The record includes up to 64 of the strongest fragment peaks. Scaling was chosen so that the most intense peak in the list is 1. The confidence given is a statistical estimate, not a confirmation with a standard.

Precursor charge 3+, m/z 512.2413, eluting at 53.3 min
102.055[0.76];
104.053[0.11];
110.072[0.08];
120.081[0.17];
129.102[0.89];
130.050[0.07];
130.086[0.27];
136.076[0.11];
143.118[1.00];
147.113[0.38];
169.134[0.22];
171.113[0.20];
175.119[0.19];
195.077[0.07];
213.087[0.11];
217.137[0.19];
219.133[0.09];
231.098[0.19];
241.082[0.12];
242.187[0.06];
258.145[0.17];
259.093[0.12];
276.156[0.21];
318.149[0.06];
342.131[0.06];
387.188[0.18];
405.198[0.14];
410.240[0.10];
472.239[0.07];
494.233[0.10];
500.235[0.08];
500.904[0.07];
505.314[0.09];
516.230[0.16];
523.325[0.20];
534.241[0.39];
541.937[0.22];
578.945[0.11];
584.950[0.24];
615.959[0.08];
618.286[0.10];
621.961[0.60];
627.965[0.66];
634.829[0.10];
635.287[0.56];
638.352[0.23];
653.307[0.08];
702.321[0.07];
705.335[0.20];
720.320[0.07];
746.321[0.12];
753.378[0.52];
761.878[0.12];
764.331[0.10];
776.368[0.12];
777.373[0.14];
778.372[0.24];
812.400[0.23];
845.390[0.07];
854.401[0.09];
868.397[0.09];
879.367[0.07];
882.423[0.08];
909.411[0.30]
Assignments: none made
Leading candidate: not identified

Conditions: Experimental condition: organism: Phelipanche ramosa; material: seeds. Proteins were cut into peptides with trypsin. Precursors were fragmented using HCD; instrument: Orbitrap Exploris 240.